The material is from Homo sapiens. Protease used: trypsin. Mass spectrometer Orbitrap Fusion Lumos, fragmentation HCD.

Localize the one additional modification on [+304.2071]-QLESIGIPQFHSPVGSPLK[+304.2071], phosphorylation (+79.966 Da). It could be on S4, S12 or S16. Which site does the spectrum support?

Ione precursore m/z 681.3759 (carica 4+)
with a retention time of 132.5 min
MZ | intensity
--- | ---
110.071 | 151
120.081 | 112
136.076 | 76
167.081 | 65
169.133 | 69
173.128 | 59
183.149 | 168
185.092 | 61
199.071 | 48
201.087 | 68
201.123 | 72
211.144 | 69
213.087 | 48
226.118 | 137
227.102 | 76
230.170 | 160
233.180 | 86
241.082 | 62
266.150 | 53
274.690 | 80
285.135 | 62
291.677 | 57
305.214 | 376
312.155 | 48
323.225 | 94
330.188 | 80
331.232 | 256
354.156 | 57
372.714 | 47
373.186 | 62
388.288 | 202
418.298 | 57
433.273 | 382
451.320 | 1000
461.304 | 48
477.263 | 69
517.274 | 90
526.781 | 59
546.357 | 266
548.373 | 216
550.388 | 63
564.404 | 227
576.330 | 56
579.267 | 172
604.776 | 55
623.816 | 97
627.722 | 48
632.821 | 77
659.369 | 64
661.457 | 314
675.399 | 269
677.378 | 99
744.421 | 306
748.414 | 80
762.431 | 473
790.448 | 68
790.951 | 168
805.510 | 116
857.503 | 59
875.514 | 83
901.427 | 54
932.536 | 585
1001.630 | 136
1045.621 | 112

y(5) at 805.510 and y(7) at 1001.630 can be matched with the modification on S12, but not with it on S16. The fragment evidence, b(4) at 762.431 and b(7) at 1045.621, agrees with S12 but not with S4. The answer is S12, corresponding to [+304.2071]-QLESIGIPQFHS[+79.9663]PVGSPLK[+304.2071].

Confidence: 99%
Fragment annotation:
ion	m/z
imm. H	110.071
imm. F	120.081
internal SP-H2O	167.081
internal SI-CO	173.128
internal IP-CO	183.149
internal SP	185.092
internal SI	201.123
internal IP	211.144
internal PQ	226.118
internal FH	285.135
cleaved tag	305.214
y(3)++	331.232
internal PQF	373.186
b(1)	433.273
y(1)	451.320
b(2)	546.357
y(2)	564.404
y(3)	661.457
b(3)	675.399
b(4)-H2O	744.421
b(4)	762.431
y(12)-H3PO4++	790.448
y(5)	805.510
b(5)-H2O	857.503
b(5)	875.514
b(6)	932.536
y(7)	1001.630
b(7)	1045.621